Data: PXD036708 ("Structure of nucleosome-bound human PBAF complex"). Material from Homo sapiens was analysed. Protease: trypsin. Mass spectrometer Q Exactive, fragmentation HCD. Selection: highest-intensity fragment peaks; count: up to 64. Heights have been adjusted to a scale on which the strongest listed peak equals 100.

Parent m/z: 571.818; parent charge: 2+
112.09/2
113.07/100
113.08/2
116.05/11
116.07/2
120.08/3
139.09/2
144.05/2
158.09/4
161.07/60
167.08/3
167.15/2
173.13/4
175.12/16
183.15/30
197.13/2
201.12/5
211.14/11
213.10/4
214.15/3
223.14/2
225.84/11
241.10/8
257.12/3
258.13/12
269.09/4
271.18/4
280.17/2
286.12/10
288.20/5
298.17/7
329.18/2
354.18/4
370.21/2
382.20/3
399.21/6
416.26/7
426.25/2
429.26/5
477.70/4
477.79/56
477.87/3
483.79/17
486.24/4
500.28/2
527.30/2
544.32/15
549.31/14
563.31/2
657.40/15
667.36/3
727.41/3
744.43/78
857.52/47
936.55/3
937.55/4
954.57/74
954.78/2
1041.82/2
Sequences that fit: {"[Carbamidomethyl]-MPISLQQIR": 0.80, "M[Carbamidomethyl]PISLQQIR": 0.10}
Identified fragments (best match):
112.09	imm(R-NH3)
158.09	y_1-NH3
161.07	a_1
173.13	internal IS-CO
175.12	y_1
183.15	internal PI-CO
201.12	internal IS
211.14	internal PI
257.12	internal QQ
258.13	a_2
271.18	y_2-NH3
286.12	b_2
288.20	y_2
298.17	internal PIS
329.18	internal SLQ
370.21	internal LQQ
399.21	b_3
416.26	y_3
429.26	y_7++
477.79	y_8++
486.24	b_4
527.30	y_4-NH3
544.32	y_4
563.31	p-NH3++
657.40	y_5
727.41	y_6-NH3
744.43	y_6
857.52	y_7
936.55	y_8-H2O
954.57	y_8